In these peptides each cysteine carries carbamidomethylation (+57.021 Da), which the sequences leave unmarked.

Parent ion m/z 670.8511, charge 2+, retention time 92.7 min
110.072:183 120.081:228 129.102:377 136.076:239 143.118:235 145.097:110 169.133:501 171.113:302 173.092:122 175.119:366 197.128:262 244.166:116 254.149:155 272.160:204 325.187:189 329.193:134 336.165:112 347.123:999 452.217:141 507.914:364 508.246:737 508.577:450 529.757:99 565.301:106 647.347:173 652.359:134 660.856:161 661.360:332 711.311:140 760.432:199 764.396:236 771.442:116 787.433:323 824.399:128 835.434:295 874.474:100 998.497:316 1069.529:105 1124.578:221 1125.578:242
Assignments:
- y1-H2O, 129.102
- y9, 998.497
- b2, 171.113
- y8, 835.434
- immonium Y, 136.076
- y7, 764.396
- a2, 143.118
- b3, 272.160
- b4-H2O, 325.187
- b3-H2O, 254.149
- y4, 452.217
- a3, 244.166
- y5, 565.301
- y10, 1069.529
Proposed peptide: VATAYAAQLGTM(+15.99)K
Confidence: high
Formula: C58H97N15O19S | Cleavages seen: 7 of 12 | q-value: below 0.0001 | Observed mass: 1339.688 Da | Stretches of unproven order: V1-A2, A7-Q8, G10-K13

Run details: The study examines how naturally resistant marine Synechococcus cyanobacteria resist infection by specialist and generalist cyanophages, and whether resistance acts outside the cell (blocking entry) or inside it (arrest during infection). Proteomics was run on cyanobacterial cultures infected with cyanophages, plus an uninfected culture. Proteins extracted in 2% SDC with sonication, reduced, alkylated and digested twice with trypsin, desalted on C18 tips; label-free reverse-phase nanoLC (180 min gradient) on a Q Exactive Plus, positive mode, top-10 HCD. Conditions of this sample: organism: Synechococcus; treatment: uninfected. The digesting enzyme was trypsin. Fragmentation = HCD.